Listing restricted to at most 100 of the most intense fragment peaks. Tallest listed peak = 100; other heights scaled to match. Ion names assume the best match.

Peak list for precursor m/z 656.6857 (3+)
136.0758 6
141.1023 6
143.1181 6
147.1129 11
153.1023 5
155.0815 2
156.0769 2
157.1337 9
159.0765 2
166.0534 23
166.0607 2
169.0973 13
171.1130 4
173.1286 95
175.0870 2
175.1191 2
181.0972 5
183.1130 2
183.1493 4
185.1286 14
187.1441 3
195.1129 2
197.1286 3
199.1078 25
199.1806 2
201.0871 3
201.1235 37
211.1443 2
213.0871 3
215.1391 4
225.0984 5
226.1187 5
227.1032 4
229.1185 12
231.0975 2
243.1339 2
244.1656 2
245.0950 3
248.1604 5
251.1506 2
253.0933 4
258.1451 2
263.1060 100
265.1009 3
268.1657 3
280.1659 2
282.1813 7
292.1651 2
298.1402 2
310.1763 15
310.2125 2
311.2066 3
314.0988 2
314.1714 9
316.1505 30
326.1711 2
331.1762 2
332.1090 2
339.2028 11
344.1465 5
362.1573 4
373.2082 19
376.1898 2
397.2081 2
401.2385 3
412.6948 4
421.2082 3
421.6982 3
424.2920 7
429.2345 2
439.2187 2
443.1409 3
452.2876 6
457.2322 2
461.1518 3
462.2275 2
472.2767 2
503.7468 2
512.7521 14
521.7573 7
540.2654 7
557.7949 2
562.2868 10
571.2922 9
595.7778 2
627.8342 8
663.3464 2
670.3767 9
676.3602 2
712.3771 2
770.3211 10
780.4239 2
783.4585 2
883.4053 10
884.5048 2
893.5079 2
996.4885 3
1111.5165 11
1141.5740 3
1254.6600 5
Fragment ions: y1 +M(+15.99) at 166.05; y2 +P at 263.11; y3 +L at 376.19; b2 +SH at 225.10; b3 +H at 362.16; b8^2 at 421.70; b10^2 +VT at 521.76; b11 +V at 1141.57; b11^2 at 571.29; b12 +L at 1254.66; b12^2 at 627.83; b13^2 +P at 676.36; y2-CH4SO at 199.11; y2-H2O at 245.10; b3-H2O at 344.15; b8-H2O^2 at 412.69; b9-H2O^2 at 462.23; b10-H2O^2 at 512.75; b11-H2O^2 at 562.29; internal-GTV at 258.15; internal-GLP at 268.17; internal-LPA at 282.18; internal-VLP at 310.21; internal-PALG at 339.20; internal-TVTV at 401.24; internal-PALGL at 452.29
Sequences that fit:
1. SHHPPQGTVTVLPALGLPM(+15.99): near certain, 99%
PTMs: oxidation on M19; Formula: C88H142N24O25S; Matched intensity: 36%; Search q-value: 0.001; Precursor neutral mass: 1967.035 Da; Specificity: one end was not made by the enzyme; Residues the ladder does not order: S1-H2, P4-T8, V9-T10, A14-G16

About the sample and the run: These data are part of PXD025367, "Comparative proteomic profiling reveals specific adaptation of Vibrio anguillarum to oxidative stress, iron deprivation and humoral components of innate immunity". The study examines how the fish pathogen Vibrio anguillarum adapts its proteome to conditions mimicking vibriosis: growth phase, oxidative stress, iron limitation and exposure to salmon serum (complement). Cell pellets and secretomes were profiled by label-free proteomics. Conditions of this sample: organism: Vibrio anguillarum. Cleavage enzyme: trypsin. Run on Q Exactive, fragmented with HCD.